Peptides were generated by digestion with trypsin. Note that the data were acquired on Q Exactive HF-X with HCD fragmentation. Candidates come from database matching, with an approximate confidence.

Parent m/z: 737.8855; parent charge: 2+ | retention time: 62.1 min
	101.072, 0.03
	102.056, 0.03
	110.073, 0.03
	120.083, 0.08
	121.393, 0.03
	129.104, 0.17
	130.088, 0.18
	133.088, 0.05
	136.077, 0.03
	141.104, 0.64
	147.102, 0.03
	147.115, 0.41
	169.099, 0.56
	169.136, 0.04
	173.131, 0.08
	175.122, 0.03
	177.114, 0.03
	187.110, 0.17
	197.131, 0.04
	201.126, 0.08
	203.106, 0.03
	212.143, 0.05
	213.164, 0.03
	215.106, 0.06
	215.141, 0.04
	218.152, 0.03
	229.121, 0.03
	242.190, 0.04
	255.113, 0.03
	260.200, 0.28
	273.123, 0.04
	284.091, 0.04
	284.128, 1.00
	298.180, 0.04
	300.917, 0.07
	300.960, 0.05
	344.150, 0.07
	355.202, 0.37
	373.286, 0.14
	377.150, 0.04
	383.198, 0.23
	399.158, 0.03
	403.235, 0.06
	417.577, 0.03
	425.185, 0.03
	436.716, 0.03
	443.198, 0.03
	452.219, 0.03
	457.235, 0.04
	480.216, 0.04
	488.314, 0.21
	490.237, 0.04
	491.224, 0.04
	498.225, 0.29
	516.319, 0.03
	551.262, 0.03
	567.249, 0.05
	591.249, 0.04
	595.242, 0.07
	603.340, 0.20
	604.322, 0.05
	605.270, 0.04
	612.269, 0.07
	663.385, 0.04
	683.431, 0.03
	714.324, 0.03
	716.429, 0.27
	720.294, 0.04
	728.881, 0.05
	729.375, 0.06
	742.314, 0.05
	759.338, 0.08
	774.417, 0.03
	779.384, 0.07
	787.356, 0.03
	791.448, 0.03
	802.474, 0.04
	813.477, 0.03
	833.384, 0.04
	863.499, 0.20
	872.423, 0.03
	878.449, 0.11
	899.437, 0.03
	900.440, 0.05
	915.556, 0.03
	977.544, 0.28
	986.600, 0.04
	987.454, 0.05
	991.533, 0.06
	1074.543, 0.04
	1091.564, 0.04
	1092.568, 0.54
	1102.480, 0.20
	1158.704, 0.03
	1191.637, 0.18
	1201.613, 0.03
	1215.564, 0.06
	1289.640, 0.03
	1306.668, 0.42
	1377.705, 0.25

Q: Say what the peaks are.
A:
- y1+, 147.115
- y2+, 260.200
- y3+, 373.286
- y4+, 488.314
- y5+, 603.340
- b2+, 242.190
- b8+, 872.423
- b8++, 436.716
- b9+, 987.454
- b10+, 1102.480
- b11+, 1215.564
- y1-H2O+, 129.104
- y1-NH3+, 130.088
- y10-NH3++, 551.262
- precursor-H2O++, 728.881
- precursor-NH3++, 729.375
- imm(E), 102.056

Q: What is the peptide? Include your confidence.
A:
#1 LKDESNANDDILK - 98%
Another precursor seems to contribute: LGEHNIDVLEGNEQFINAAK (3+), giving y2+ 218.152, y4+ 403.235, y5+ 516.319, b7+ 779.384, y7+ 791.448, b8+ 878.449, b9+ 991.533, y10+ 1091.564